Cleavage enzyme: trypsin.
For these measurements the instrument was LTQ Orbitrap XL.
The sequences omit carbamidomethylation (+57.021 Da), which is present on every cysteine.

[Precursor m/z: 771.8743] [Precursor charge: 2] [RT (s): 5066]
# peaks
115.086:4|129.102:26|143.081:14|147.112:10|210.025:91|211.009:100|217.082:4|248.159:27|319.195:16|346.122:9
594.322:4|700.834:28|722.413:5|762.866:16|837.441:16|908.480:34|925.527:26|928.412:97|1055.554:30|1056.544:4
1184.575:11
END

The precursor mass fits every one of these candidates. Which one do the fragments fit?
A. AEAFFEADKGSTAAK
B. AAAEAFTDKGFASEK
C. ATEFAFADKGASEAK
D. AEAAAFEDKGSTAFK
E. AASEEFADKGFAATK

E (AASEEFADKGFAATK). For the b and y ions, the match counts are 1 for A, 3 for B, 1 for C, 1 for D and 10 for E.

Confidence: 0.99
Identified fragments: 147.112 (y1), 248.159 (y2), 319.195 (y3), 594.322 (y6), 722.413 (y7), 837.441 (y8), 908.480 (y9), 1055.554 (y10), 700.834 (y13(2+)), 143.081 (b2), 129.102 (y1-18), 115.086 (a2), 762.866 (precursor-18(2+)), 346.122 (internal SEE)